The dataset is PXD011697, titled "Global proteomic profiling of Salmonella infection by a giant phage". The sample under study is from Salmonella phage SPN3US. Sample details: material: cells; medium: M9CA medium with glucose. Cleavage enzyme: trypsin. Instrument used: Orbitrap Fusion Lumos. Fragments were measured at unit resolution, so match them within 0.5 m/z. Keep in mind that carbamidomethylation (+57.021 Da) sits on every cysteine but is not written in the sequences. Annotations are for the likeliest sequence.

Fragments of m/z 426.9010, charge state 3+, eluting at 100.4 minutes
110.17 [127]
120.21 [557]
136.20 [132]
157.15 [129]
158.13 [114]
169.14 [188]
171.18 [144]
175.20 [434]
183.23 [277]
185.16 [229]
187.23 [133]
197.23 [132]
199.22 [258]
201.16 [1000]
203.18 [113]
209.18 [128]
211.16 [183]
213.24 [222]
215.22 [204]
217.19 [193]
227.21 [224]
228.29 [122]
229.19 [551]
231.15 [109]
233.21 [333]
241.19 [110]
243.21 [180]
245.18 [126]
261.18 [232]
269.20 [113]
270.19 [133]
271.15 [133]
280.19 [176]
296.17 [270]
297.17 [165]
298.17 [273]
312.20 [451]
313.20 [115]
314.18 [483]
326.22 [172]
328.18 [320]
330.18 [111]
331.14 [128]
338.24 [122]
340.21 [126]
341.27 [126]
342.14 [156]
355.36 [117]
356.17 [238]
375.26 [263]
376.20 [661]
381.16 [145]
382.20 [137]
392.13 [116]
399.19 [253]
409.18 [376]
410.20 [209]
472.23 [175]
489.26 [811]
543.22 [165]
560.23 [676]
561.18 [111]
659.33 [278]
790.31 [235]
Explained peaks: 175.20 is y1 +R, 375.26 is y3 +SL, 560.23 is y5 +AN, 659.33 is y6 +V, 330.18 is y6^2, 229.19 is b2 +DL, 376.20 is b3 +F, 270.19 is y2-H2O, 211.16 is b2-H2O, 201.16 is a2, 489.26 is y4 or b4, 790.31 is b7 or y7, 120.21 is Imm-F, 561.18 is y5+i
Peptide call: DLFLMVANSLR, 0.99
Theoretical neutral mass: 1277.6802 Da
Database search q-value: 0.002
Order taken from the database: D1-L2, L4-M5, A7-N8, S9-L10